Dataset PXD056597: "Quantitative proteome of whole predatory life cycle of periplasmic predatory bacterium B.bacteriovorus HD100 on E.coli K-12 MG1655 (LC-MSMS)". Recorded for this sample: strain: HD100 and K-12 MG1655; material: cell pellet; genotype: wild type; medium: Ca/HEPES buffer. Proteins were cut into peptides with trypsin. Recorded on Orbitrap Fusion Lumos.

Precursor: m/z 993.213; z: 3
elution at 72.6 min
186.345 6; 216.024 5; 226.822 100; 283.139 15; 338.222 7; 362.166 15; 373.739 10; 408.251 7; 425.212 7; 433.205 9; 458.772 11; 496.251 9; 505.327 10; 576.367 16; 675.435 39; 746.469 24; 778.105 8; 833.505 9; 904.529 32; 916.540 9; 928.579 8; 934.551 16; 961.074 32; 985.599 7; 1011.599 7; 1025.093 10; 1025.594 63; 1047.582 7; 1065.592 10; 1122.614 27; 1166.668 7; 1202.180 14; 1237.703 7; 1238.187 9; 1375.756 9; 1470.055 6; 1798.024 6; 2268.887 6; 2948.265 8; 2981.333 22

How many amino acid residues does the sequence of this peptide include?
Peptide length = 26 residues.

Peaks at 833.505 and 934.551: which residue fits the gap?
The separation is 101.046, consistent with threonine (T) at residue mass 101.048.

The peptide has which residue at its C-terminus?
That is asparagine (N).

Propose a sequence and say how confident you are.
[TMTpro]-SIAVASTMGPGVK[TMTpro]IEPNAAAAATGAN
Confidence: 0.99
Runners-up: none in contention

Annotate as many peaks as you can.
{"b15²⁺": 1025.594, "b4": 675.435, "b13²⁺": 904.529, "b14²⁺": 961.074, "b9": 1122.614, "b5": 746.469, "b3": 576.367, "b7": 934.551, "y4": 362.166, "PNA internal": 283.139, "b19²⁺": 1202.180, "b2": 505.327, "b8": 1065.592, "b12": 1375.756, "b7-H2O": 916.540, "b6": 833.505, "y5": 433.205, "PNAAAA internal": 496.251, "PGVK[TMTpro]IE internal": 928.579, "b20²⁺": 1237.703, "b18²⁺": 1166.668, "b8-H2O": 1047.582, "PNAAA internal": 425.212}

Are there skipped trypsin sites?
Missed sites: 1, after K13.